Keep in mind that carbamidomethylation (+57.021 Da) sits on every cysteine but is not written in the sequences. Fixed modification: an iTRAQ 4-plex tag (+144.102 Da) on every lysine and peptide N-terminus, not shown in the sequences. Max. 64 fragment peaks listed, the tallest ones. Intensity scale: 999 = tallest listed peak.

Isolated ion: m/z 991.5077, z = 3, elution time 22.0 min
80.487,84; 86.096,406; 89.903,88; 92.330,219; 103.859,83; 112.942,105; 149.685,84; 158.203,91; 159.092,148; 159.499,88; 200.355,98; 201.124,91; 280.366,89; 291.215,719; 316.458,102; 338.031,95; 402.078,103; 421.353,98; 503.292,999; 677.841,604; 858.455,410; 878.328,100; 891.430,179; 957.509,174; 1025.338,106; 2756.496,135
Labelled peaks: 86.096 is immonium L/I | 159.092 is immonium W | 291.215 is y1 | 503.292 is y3 | 677.841 is b11^2 | 858.455 is b6 | 891.430 is y6 | 957.509 is b7
Ranked matches:
  IMRPTDVPDQGLLCDLLWSDPDK - toss-up
Precursor neutral mass: 2971.501 Da

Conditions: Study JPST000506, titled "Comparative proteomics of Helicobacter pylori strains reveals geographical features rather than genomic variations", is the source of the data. Conditions of this sample: organism: Helicobacter pylori. Proteins were cut into peptides with trypsin.